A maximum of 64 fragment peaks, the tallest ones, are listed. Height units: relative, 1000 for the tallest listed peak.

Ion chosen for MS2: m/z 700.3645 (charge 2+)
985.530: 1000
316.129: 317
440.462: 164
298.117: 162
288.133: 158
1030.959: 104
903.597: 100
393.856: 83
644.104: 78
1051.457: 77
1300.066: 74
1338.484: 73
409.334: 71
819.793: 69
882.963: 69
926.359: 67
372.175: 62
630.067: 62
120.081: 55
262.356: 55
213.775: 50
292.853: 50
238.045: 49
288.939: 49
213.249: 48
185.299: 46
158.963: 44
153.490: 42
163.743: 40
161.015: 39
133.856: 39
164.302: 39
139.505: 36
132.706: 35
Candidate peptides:
- EWVPQDIVATGGK [low, 60%]
Measured neutral mass: 1398.714 Da
Peak annotations:
  288.13 a2
  298.12 b2-H2O
  316.13 b2
  985.53 y10

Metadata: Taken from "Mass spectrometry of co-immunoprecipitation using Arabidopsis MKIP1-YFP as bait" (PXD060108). The origin of the sample is Arabidopsis thaliana. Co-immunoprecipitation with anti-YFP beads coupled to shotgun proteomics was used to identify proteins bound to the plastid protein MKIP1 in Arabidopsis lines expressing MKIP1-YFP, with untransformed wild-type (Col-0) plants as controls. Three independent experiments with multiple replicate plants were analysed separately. Soluble leaf proteins immunoprecipitated with anti-YFP µMACS beads; TCA precipitation, microwave trypsin digestion, optional Phoenix cleanup; nanoAcquity C18 90-min gradient, Q Exactive DDA top12 HCD; MaxQuant. Sample conditions: strain: Col-0; extract: anti-YFP co-immunoprecipitate. Protein digestion was performed with trypsin. Acquisition was done on Q Exactive. Note that fragments of known charge are reported as if singly charged.